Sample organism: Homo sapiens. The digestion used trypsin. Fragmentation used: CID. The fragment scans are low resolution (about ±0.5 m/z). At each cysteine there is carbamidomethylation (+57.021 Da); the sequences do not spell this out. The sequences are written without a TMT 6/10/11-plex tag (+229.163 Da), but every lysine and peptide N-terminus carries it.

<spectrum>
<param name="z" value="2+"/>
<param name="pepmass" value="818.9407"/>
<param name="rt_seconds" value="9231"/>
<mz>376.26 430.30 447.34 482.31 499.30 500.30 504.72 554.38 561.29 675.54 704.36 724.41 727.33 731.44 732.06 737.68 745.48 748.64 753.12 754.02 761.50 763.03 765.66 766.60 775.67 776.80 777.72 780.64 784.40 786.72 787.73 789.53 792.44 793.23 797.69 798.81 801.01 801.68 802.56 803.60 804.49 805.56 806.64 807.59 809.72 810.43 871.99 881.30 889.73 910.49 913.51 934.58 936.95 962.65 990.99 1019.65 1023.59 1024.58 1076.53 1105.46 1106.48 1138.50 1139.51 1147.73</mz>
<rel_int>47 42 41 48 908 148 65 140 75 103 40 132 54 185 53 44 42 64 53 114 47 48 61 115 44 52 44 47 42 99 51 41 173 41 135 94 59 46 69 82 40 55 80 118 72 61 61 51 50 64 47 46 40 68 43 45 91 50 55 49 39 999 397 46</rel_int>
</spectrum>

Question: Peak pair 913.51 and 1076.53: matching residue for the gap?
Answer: The step is 163.02; tyrosine (Y) has residue mass 163.06 and matches it.

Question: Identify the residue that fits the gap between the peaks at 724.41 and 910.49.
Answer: Gap of 186.08 observed, consistent with residue mass 186.08 for tryptophan (W).

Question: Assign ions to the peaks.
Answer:
y4: 499.30
y6 +LD: 727.33
y7 +W: 913.51
y8 +Y: 1076.53
b2 +SL: 430.30
b3 +M: 561.29
b4 +Y: 724.41
b5 +W: 910.49
b6 +L: 1023.59
b7 +D: 1138.50
y4-NH3: 482.31
y4 isotope: 500.30
b6 isotope: 1024.58
b7 isotope: 1139.51

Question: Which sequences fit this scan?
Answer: SLMYWLDPNLR
Certainty: very strong, 99%
Could also be: none found